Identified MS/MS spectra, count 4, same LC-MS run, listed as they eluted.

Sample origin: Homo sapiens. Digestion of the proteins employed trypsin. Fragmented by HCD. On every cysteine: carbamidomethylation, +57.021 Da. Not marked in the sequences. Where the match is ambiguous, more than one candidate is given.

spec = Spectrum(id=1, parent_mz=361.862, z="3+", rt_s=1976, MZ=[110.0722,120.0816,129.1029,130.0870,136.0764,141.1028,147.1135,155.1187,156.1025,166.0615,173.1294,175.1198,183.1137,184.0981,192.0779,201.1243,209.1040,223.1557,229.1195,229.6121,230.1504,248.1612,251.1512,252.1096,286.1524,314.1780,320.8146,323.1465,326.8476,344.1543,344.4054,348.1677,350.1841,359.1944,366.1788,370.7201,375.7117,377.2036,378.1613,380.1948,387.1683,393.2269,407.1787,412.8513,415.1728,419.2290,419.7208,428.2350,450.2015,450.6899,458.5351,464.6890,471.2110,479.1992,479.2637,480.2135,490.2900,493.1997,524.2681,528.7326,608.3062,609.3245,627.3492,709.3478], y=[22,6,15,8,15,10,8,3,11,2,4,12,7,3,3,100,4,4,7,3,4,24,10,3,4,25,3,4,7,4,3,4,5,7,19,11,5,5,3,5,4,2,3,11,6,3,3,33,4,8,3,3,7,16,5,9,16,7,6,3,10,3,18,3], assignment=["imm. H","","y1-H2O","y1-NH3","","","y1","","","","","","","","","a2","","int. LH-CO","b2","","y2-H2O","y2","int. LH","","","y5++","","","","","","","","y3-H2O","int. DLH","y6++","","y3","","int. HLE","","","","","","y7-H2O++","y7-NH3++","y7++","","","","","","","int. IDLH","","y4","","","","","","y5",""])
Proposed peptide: DIDLHLETK
ID confidence: 0.99

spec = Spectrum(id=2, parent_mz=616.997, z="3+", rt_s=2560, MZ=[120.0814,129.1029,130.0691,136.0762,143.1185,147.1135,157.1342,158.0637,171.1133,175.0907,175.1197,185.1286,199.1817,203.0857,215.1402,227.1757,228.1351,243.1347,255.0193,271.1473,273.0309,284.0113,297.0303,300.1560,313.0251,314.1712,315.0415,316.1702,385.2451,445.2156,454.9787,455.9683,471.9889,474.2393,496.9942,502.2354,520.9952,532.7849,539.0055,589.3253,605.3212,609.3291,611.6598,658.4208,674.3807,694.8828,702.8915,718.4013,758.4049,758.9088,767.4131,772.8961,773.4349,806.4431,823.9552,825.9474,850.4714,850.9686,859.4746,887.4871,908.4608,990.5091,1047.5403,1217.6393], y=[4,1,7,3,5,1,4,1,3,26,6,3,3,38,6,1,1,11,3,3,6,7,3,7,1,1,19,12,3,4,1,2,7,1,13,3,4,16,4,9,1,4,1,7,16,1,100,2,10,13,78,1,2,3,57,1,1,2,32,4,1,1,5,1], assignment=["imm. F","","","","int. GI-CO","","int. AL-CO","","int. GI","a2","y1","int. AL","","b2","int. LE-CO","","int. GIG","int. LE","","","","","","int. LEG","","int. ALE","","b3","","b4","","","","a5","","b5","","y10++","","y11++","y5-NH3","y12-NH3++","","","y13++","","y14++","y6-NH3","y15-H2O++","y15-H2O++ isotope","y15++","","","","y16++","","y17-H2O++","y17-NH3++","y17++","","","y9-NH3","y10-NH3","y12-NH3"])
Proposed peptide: MALEGIGIGSGQLGFSRR
ID confidence: 0.90

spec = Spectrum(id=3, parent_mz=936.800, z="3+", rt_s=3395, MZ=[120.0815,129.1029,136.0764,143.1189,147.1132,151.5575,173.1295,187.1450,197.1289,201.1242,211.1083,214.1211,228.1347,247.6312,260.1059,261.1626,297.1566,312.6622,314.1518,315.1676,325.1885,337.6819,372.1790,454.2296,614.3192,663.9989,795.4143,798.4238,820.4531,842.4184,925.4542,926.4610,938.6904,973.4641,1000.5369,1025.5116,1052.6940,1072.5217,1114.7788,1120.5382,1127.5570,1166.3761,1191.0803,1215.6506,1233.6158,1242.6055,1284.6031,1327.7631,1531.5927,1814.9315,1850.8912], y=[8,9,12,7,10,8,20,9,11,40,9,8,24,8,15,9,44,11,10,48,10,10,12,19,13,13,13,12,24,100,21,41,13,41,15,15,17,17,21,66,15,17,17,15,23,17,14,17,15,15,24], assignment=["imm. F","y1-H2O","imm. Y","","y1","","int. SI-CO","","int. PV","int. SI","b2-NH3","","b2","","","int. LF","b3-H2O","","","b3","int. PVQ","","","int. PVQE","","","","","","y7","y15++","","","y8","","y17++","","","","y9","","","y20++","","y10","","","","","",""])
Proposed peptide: LNSIMQ[Deamidated]ASLPVQEYLFMPFDQAHK
ID confidence: 0.85
Not ruled out: LNSIMQASLPVQEYLFMPFDQAHK picked at isotope +1 (confidence 0.05)

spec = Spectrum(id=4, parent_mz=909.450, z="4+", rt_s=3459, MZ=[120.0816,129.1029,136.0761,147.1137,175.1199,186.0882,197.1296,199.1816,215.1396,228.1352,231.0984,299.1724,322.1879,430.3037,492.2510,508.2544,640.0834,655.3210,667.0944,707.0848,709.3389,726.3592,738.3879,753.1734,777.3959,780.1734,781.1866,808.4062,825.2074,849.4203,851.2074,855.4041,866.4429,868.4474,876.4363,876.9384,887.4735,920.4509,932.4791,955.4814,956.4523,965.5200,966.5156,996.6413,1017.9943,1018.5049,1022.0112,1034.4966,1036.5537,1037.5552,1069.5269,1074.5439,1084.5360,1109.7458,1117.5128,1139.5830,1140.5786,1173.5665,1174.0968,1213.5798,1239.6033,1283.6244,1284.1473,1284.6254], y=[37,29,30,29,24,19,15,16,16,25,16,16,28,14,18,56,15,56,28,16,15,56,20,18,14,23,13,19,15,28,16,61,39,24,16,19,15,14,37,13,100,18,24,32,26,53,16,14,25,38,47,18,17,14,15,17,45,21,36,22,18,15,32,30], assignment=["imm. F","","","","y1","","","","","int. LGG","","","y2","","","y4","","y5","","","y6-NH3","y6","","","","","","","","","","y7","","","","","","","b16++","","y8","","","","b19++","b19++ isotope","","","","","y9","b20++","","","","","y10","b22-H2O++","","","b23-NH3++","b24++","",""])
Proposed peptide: M[Oxidation]VFHITTGSQEFDKLLGGGIESMAITEAFGEFR
ID confidence: 0.85
Not ruled out: MVFHITTGSQEFDKLLGGGIESM[Oxidation]AITEAFGEFR (confidence 0.05)